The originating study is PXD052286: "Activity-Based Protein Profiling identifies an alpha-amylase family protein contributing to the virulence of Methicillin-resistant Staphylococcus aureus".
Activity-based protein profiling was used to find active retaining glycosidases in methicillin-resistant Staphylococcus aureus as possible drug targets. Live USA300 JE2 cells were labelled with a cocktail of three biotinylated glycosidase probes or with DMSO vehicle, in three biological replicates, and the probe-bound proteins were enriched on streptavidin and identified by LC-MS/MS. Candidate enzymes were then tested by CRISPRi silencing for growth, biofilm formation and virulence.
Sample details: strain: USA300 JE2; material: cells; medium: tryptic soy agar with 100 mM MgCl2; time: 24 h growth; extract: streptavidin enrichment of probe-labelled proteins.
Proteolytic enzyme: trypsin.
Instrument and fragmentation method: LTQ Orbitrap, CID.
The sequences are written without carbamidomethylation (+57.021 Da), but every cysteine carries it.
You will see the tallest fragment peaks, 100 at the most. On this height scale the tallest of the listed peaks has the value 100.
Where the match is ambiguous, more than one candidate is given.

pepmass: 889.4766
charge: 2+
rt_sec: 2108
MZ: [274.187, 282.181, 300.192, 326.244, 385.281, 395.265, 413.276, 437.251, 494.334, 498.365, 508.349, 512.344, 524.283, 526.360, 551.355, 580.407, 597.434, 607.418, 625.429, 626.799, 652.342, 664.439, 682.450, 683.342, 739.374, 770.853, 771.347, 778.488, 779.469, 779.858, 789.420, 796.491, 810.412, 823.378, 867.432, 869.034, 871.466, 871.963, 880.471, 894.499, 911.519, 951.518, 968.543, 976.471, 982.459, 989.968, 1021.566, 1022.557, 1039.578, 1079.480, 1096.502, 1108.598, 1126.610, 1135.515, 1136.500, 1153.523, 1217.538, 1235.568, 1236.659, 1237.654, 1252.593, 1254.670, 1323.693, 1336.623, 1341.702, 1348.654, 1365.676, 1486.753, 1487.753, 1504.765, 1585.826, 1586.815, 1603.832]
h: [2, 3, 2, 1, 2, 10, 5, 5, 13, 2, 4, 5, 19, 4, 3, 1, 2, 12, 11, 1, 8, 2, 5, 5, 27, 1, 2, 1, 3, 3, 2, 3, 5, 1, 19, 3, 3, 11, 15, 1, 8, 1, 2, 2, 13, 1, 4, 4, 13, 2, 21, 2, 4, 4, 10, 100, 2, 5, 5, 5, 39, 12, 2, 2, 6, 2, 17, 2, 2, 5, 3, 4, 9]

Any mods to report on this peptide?
No modifications to list.

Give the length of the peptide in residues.
17 residues in total.

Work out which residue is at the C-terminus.
Arginine [R].

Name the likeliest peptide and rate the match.
- LSVILVGNDGASQSYVR	firm, 99%

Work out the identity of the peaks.
274.187 -> y2, 282.181 -> b3-H2O, 300.192 -> b3, 326.244 -> int VIL, 385.281 -> a4, 395.265 -> b4-H2O, 413.276 -> b4, 437.251 -> y3, 498.365 -> a5, 508.349 -> b5-H2O, 524.283 -> y4, 526.360 -> b5, 597.434 -> a6, 607.418 -> b6-H2O, 625.429 -> b6, 626.799 -> y12 2+, 652.342 -> y5, 664.439 -> b7-H2O, 682.450 -> b7, 683.342 -> y13 2+, 739.374 -> y6, 778.488 -> b8-H2O, 779.469 -> b8-NH3, 789.420 -> y15 2+, 796.491 -> b8, 810.412 -> y7, 867.432 -> y8, 880.471 -> parent-H2O 2+, 894.499 -> b9-NH3, 911.519 -> b9, 951.518 -> b10-NH3, 968.543 -> b10, 982.459 -> y9, 1021.566 -> b11-H2O, 1022.557 -> b11-NH3, 1039.578 -> b11, 1079.480 -> y10-NH3, 1096.502 -> y10, 1108.598 -> b12-H2O, 1126.610 -> b12, 1135.515 -> y11-H2O, 1136.500 -> y11-NH3, 1153.523 -> y11, 1235.568 -> y12-NH3, 1236.659 -> b13-H2O, 1237.654 -> b13-NH3, 1252.593 -> y12, 1254.670 -> b13, 1323.693 -> b14-H2O, 1341.702 -> b14, 1348.654 -> y13-NH3, 1365.676 -> y13, 1486.753 -> b15-H2O, 1487.753 -> b15-H2O isotope, 1504.765 -> b15, 1585.826 -> b16-H2O, 1586.815 -> b16-NH3, 1603.832 -> b16

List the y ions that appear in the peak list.
y2, y3, y4, y5, y6, y7, y8, y9, y10, y11, y12, y13 and y15.

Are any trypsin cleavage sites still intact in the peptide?
The peptide contains none.

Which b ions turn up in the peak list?
b3, b4, b5, b6, b7, b8, b9, b10, b11, b12, b13, b14, b15 and b16.

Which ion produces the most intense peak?
The m/z 1153.523 peak is y11, meaning the last 11 residues (GNDGASQSYVR), charge 1+.